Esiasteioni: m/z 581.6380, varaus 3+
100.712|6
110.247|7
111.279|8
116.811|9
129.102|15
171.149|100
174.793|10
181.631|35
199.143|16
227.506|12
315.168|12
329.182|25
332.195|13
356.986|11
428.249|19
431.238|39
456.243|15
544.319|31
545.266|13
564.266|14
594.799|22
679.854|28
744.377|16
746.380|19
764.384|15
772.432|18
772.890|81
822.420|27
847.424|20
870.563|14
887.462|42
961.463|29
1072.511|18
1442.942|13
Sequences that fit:
  VVGEGLVQNTGNKDQGK (0.99)
Mods: none | Molecular formula: C72H123N23O27 | Error: -2.1 ppm | Bond coverage: 10 of 16 | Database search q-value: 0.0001 | Protein match: NADH dehydrogenase [ubiquinone] 1 alpha subcomplex subunit 6 (At3g12260, Q9LHI0) | Precursor neutral mass: 1741.892 Da | Specificity: one end was not made by the enzyme
Peak assignments:
100.712|6 none
110.247|7 none
111.279|8 none
116.811|9 none
129.102|15 y(1)-H2O
171.149|100 a(2)
174.793|10 none
181.631|35 none
199.143|16 b(2)
227.506|12 none
315.168|12 y(3)-NH3
329.182|25 none
332.195|13 y(3)
356.986|11 none
428.249|19 none
431.238|39 none
456.243|15 none
544.319|31 none
545.266|13 y(10)++
564.266|14 none
594.799|22 y(11)++
679.854|28 y(13)++
744.377|16 y(14)++
746.380|19 y(7)
764.384|15 y(15)-NH3++
772.432|18 none
772.890|81 y(15)++
822.420|27 y(16)++
847.424|20 y(8)
870.563|14 none
887.462|42 none
961.463|29 y(9)
1072.511|18 y(10)-NH3
1442.942|13 none

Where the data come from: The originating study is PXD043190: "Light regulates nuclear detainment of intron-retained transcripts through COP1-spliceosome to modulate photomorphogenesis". The sample material stems from Arabidopsis thaliana. The sample: genotype: DCS1 overexpression (YFP tag); treatment: immunoprecipitation bait DCS1 (YFP tag). Digestion protease: trypsin. Acquisition: HCD on Orbitrap Fusion.